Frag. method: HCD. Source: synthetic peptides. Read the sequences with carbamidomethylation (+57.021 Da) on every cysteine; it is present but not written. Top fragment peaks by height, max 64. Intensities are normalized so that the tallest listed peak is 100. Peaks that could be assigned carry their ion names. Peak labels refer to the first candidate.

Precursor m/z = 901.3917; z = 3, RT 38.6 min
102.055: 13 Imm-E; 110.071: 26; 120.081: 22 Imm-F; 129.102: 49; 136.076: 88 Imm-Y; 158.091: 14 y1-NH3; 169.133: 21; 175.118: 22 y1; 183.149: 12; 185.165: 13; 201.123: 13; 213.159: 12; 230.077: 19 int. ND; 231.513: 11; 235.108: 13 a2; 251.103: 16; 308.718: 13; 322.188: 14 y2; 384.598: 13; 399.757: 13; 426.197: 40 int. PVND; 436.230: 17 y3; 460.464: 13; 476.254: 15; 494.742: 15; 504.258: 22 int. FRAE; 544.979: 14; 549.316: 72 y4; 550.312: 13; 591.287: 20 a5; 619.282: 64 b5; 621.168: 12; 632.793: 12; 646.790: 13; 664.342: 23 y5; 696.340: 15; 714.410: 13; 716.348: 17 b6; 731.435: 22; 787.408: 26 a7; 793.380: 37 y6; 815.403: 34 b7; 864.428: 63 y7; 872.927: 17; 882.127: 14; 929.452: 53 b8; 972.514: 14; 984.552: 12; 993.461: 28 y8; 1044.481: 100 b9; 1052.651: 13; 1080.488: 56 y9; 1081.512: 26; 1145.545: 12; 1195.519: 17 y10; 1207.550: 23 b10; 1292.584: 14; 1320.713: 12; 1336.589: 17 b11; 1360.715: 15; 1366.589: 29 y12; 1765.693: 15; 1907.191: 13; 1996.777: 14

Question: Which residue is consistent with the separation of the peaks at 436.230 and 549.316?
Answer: The gap amounts to 113.086; the matching residue is leucine or isoleucine (L/I) at residue mass 113.084.

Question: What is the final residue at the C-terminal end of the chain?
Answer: Arginine, written R.

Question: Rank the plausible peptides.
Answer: {"DFRAEPVNDYEGNDSEAEDLNFR": 0.99}

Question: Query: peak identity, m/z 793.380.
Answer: Peak at m/z 793.380, assigned y6: the last 6 residues (EDLNFR), charge 1+.

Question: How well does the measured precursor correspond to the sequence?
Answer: With a calculated m/z of 901.3916, the error comes to +0.2 ppm.

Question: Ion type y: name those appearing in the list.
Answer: y1, y2, y3, y4, y5, y6, y7, y8, y9, y10 and y12.